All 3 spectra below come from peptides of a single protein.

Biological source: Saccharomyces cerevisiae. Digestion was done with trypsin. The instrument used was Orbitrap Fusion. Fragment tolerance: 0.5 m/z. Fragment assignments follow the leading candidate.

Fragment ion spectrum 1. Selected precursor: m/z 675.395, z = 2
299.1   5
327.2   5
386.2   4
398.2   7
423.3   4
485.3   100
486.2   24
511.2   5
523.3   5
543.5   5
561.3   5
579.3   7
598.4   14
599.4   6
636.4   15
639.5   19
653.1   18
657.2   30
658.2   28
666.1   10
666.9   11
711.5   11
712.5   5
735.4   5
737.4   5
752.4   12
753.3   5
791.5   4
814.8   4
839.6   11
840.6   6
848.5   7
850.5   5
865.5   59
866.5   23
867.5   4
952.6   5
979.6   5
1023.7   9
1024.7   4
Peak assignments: a2 = 299.1; b2 = 327.2; b3 = 398.2; y4 = 485.3; y4 iso1 = 486.2; b4 = 511.2; y5 = 598.4; y5 iso1 = 599.4; b5 = 639.5; y6 = 711.5; y6 iso1 = 712.5; b6-NH3 = 735.4; b6 = 752.4; b6 iso1 = 753.3; y7 = 839.6; y7 iso1 = 840.6; b7-NH3 = 848.5; b7 = 865.5; b7 iso1 = 866.5; y8 = 952.6; y9 = 1023.7; y9 iso1 = 1024.7
Plausible peptides:
1. YYALQLLPLQK - 99%

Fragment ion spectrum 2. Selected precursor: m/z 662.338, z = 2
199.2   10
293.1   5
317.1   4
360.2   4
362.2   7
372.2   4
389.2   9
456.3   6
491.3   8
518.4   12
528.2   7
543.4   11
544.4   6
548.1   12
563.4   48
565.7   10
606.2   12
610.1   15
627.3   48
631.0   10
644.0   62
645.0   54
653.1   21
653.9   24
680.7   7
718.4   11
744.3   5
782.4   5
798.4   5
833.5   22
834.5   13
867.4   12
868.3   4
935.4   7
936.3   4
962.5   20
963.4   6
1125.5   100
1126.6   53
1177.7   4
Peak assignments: b2 = 199.2; y6^2+ = 360.2; b3 = 362.2; y3-NH3 = 372.2; y3 = 389.2; b4 = 491.3; y4 = 518.4; y9^2+ = 563.4; b5 = 606.2; y6 = 718.4; y7 = 833.5; y7 iso1 = 834.5; b8 = 935.4; b8 iso1 = 936.3; y8 = 962.5; y8 iso1 = 963.4; y9 = 1125.5; y9 iso1 = 1126.6; b10 = 1177.7
Plausible peptides:
1. VVYEDSLELEK - 99%

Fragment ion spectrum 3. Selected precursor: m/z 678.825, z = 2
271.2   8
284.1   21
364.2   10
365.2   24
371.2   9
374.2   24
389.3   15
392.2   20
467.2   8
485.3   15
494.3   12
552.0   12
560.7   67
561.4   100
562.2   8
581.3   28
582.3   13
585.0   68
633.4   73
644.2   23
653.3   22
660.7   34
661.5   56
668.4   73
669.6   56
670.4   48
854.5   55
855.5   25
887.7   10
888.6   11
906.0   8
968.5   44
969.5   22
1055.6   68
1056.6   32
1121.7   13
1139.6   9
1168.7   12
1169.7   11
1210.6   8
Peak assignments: b3-H2O = 284.1; y3 = 365.2; b4-H2O = 371.2; b4 = 389.3; b5-H2O = 485.3; y4 = 494.3; y5 = 581.3; y5 iso1 = 582.3; y10^2+ = 585.0; y6 = 668.4; y7 = 854.5; y7 iso1 = 855.5; y8 = 968.5; y8 iso1 = 969.5; y9 = 1055.6; y9 iso1 = 1056.6; b10 = 1139.6; y10 = 1168.7; b11 = 1210.6
Plausible peptides:
1. STLSNWSSEFAK - 99%

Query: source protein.
Transcription regulatory protein SNF2 (SNF2, P22082).